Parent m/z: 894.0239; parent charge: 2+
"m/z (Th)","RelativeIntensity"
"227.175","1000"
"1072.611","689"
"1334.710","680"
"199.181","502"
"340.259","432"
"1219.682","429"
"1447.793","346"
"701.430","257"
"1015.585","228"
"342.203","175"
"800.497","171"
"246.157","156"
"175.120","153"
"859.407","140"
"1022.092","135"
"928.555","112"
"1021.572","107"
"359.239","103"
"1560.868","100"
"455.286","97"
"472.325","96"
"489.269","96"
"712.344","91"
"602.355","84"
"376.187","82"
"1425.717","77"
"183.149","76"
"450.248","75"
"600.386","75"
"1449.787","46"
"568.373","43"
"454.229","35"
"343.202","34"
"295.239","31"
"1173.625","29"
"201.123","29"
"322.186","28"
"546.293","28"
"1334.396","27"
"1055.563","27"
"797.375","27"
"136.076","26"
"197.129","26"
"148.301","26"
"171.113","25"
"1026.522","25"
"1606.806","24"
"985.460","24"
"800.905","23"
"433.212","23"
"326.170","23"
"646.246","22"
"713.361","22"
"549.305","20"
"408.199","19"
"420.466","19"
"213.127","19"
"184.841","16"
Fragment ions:
mz,ion
227.18,b(2)
1072.61,y(10)
1334.71,y(12)
199.18,a(2)
340.26,b(3)
1219.68,y(11)
1447.79,y(13)
701.43,y(6)
1015.59,y(9)
342.20,internal IID
800.50,y(7)
246.16,y(2)
175.12,y(1)
928.56,y(8)
359.24,y(3)
1560.87,y(14)
455.29,internal LIID
472.33,y(4)
489.27,internal IIDF
376.19,internal IDF
600.39,y(5)
568.37,b(5)
201.12,internal VT
Leading candidate: LLIIDFGSQVTQLIAR
Certainty: high
Other contenders: none in contention
Mods: none
Elemental formula: C82H139N21O23
Monoisotopic mass: 1786.0353 Da
Precursor mass error: -1.1 ppm
Share of listed intensity explained: 80%
Backbone bonds with an ion: 14 of 15
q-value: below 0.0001
Species: Paracoccus denitrificans
Measured neutral mass: 1786.033 Da

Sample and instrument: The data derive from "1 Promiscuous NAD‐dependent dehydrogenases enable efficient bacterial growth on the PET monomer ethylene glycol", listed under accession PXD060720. The sample originates from Paracoccus denitrificans SD1. Sample details: material: cells. The protease used was trypsin. Acquisition: HCD on Orbitrap Exploris 480.